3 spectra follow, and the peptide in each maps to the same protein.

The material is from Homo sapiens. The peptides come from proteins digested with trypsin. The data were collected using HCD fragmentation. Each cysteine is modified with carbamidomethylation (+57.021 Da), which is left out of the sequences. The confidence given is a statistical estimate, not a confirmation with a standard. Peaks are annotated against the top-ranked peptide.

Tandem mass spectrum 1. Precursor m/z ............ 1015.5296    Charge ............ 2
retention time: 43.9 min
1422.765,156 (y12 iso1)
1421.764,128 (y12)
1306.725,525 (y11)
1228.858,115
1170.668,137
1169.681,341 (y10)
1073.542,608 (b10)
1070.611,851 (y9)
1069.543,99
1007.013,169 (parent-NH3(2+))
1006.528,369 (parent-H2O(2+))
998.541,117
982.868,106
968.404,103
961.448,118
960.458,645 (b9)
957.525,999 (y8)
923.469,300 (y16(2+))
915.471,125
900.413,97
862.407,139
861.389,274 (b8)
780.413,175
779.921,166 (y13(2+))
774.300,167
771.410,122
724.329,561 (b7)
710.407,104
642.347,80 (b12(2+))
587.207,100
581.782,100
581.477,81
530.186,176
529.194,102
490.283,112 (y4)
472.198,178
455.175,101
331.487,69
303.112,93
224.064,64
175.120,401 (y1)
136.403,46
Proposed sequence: AIGTEHDHVLPLQELAMR 0.99

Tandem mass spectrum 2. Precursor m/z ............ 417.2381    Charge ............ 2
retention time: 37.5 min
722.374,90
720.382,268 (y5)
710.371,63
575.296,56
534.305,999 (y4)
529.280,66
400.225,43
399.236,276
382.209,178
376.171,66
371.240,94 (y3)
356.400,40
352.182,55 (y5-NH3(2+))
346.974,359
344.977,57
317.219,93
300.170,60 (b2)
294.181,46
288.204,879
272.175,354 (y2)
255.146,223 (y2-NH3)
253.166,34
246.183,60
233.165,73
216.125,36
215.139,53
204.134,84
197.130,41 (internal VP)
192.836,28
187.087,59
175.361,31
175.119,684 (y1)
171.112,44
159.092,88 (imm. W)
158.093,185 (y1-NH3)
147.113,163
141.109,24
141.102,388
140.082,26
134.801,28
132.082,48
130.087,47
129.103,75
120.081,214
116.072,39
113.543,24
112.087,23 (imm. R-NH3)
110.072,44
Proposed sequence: LWYVPR 0.98

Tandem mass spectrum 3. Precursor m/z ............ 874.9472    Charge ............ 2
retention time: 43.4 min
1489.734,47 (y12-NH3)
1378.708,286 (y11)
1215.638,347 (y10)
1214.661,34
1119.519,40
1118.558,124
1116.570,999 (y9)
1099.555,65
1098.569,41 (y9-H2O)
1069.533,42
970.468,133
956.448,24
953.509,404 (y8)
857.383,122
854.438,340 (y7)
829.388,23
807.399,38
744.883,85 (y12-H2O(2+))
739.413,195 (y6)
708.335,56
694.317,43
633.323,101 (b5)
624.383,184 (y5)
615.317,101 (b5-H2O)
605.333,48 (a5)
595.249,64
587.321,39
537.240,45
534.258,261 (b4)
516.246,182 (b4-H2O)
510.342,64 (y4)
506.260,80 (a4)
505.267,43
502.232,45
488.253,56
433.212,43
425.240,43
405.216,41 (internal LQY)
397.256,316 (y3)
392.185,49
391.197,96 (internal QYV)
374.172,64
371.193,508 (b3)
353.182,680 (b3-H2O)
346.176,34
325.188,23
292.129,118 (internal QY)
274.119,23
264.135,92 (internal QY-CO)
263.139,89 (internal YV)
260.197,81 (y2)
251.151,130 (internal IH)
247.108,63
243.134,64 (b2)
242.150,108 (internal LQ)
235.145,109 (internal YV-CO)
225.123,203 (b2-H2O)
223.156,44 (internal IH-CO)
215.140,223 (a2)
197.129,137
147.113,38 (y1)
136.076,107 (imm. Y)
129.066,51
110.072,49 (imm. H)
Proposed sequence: ELQYVYVDN(+0.98)NIHLK 0.95

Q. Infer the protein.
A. Leucine-rich repeat-containing protein 28 (LRRC28, Q86X40).

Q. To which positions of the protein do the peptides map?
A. LWYVPR (169-174), ELQYVYVDNNIHLK (204-217), AIGTEHDHVLPLQELAMR (262-279).

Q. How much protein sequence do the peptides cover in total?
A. 38 of 367 residues; coverage 10%.